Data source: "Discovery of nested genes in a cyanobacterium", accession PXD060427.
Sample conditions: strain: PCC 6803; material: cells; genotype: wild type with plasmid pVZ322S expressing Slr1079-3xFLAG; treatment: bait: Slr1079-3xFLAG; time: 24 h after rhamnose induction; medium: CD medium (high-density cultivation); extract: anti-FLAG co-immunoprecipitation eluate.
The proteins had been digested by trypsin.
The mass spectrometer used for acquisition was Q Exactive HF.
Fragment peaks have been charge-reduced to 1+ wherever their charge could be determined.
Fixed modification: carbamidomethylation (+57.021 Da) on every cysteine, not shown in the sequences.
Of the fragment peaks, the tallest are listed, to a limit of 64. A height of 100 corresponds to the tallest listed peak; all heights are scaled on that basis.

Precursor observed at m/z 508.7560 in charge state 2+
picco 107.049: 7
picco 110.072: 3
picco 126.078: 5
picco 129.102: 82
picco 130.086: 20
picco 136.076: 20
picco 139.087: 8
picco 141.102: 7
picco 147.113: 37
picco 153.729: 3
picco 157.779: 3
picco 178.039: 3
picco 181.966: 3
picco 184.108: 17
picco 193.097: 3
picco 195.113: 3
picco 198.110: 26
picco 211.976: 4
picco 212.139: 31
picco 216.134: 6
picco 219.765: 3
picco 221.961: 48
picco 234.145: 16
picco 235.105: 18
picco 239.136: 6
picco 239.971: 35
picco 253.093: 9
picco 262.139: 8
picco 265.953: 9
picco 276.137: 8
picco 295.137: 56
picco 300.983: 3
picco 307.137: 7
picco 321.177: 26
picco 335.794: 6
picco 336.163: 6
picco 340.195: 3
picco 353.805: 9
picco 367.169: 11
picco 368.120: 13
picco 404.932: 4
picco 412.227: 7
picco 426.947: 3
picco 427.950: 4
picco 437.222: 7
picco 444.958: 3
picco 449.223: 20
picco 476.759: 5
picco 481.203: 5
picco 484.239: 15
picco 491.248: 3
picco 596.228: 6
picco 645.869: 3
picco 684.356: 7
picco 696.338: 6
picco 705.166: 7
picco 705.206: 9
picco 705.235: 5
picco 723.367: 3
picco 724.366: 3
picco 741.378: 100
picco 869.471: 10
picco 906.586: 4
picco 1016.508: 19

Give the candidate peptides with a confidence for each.
1. M(ox)KGSLYSSK: 99%

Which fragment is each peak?
  147.113 y1
  234.145 y2
  321.177 y3
  484.239 y4
  684.356 y6
  741.378 y7
  869.471 y8
  276.137 b2
  696.338 b6
  129.102 y1-H2O
  130.086 y1-NH3
  216.134 y2-H2O
  723.367 y7-H2O
  212.139 b2-CH4SO
  476.759 p-CH4SO++
  1016.508 p
  136.076 Imm-Y